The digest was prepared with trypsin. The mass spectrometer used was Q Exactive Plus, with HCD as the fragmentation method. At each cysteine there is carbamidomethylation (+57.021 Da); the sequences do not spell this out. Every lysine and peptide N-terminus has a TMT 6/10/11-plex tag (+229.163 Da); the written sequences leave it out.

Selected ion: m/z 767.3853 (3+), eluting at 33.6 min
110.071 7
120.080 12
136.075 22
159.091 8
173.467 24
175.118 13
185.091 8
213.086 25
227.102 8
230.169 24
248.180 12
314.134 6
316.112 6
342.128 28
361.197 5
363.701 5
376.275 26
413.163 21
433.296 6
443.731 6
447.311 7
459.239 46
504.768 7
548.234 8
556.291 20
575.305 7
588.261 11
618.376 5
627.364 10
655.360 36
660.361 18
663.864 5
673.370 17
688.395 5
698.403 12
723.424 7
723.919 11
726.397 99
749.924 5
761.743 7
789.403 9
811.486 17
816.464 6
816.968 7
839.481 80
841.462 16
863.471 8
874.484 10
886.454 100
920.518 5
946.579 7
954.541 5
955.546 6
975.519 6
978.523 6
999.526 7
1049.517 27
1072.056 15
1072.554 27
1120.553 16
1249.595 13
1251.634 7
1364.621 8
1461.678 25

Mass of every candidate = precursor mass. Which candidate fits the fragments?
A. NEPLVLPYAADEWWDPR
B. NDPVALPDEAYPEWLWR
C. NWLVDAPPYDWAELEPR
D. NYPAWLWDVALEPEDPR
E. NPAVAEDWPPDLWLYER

Result: B, NDPVALPDEAYPEWLWR. Matched ions (b and y): 1 for A, 17 for B, 1 for C, 1 for D and 1 for E.

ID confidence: near certain, 99%
What each peak is: 175.118: y1; 361.197: y2; 660.361: y4; 789.403: y5; 886.454: y6; 443.731: y6 2+; 1049.517: y7; 1120.553: y8; 1249.595: y9; 1364.621: y10; 1461.678: y11; 459.239: b2; 556.291: b3; 655.360: b4; 726.397: b5; 839.481: b6; 1251.634: b10; 627.364: a4; 698.403: a5; 811.486: a6; 185.091: int. DP-CO; 213.086: int. DP; 227.102: int. PE; 316.112: int. DEA; 342.128: int. PDE; 413.163: int. PDEA; 136.075: Y immonium; 159.091: W immonium; 230.169: whole tag